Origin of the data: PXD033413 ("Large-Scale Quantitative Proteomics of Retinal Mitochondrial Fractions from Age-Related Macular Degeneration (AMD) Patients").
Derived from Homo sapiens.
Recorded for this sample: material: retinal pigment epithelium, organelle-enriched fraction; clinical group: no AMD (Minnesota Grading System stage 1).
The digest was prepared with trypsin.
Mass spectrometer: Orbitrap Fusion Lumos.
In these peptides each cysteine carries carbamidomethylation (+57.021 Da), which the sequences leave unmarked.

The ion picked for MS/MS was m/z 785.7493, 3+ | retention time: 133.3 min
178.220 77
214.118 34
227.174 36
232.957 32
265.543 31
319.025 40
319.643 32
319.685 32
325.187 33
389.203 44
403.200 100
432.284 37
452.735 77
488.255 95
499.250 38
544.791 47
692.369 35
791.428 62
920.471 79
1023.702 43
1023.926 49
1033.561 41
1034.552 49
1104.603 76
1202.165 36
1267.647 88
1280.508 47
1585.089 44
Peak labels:
- 214.118: b2
- 403.200: b7²⁺
- 432.284: y4
- 452.735: b8²⁺
- 488.255: b9²⁺
- 544.791: b10²⁺
- 692.369: y6
- 791.428: y7
- 920.471: y8
- 1033.561: y9
- 1104.603: y10
- 1267.647: y11
Match: VNDKNPHVALYALEVMESVVK (confident, 99%)
Elemental formula: C105H171N27O32S; Calculated mass: 2354.2304 Da; Mass error: -1.8 ppm; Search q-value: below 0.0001; Protein's organism: Homo sapiens; Measured neutral mass: 2354.226 Da; Order not shown by the fragments: V1-N2, D3-H7, M16-E17, S18-K21